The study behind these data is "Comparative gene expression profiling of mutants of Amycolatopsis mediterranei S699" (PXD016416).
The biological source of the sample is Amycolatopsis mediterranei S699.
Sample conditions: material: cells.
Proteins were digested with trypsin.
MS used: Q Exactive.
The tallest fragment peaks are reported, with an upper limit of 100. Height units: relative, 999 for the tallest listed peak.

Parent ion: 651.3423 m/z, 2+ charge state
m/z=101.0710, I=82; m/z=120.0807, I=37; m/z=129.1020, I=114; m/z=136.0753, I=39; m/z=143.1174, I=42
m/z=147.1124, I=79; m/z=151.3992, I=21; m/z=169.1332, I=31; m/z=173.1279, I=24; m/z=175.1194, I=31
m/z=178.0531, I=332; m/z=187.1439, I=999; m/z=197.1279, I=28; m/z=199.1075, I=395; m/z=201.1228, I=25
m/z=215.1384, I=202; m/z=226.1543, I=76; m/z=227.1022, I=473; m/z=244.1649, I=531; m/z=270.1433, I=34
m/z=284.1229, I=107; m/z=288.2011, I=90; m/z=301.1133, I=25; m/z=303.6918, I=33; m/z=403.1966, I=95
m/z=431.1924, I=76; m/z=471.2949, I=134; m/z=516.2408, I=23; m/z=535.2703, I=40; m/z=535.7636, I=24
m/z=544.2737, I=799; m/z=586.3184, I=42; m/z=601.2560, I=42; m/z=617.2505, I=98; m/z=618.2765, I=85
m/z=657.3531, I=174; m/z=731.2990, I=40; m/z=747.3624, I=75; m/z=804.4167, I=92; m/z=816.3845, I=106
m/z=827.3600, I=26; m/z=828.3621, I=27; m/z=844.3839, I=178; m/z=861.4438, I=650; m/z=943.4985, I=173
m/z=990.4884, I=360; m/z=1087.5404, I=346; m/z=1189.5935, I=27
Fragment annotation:
y1 147.1124
y2 244.1649
y4 471.2949
y5 586.3184
y6 657.3531
y7 804.4167
y8 861.4438
y9 990.4884
y10 1087.5404
y10^2 544.2737
b2 215.1384
y1-H2O 129.1020
y2-H2O 226.1543
y10-H2O^2 535.2703
y10-NH3^2 535.7636
b2-H2O 197.1279
a2 187.1439
int PE-CO 199.1075
int PE 227.1022
int PEG 284.1229
int ADN 301.1133
int PEGF 431.1924
int PEGFAD 617.2505
F immonium 120.0807
Possible sequences:
- TLPEGFADNLPK	99%
Elemental formula: C59H92N14O19; Mass error: +2.9 ppm; Bonds covered: 9 of 11; Protein: Transketolase (RAM_14275, A0A9R0NVE1); Protein positions: 359-370; Organism: Amycolatopsis mediterranei; Measured neutral mass: 1300.670 Da; Residues whose order the peaks leave open: T1-L2, N9-L10